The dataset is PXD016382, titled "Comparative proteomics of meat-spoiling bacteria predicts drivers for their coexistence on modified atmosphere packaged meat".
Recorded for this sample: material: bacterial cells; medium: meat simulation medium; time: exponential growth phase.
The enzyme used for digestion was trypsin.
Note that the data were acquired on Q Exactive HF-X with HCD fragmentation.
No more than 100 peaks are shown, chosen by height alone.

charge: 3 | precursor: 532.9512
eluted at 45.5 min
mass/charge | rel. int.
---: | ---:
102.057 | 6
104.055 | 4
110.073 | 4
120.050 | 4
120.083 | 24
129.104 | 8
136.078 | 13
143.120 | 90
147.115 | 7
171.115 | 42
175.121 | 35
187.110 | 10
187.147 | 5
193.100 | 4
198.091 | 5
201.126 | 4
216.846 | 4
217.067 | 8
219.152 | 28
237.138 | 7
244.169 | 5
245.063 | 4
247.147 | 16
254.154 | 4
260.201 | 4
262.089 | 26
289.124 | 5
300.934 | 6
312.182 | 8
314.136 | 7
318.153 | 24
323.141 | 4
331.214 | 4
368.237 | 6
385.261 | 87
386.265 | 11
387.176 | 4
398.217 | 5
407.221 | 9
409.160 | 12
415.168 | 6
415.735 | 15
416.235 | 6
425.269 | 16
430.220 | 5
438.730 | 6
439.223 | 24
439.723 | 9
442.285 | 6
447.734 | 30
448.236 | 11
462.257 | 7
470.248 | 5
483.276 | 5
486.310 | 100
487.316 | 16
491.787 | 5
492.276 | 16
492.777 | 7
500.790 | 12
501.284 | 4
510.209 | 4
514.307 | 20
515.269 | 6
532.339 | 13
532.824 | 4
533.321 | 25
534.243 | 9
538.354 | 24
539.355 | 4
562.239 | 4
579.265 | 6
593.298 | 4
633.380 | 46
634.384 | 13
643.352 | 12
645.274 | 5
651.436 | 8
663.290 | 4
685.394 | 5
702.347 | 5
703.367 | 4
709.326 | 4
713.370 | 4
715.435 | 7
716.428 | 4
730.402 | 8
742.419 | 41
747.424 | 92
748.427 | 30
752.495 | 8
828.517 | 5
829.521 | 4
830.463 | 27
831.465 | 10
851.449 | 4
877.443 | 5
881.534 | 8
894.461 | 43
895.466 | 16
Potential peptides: {"PSVC(cam)NSAETLLIHR": 0.85}
Modifications: carbamidomethylation on C4; Calculated monoisotopic mass: 1595.8090 Da; Mass error: +14.3 ppm; Share of listed intensity explained: 9%; Cleavages seen: 8 of 13; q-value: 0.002; Protein's organism: Carnobacterium divergens; Residues the ladder does not order: P1-S6
Fragment matches: 175.12 y1; 312.18 y2; 425.27 y3; 538.35 y4; 651.44 y5; 752.50 y6; 881.53 y7; 645.27 b6; 368.24 y6-NH3(2+); 102.06 imm. E; 110.07 imm. H; 539.36 y4+i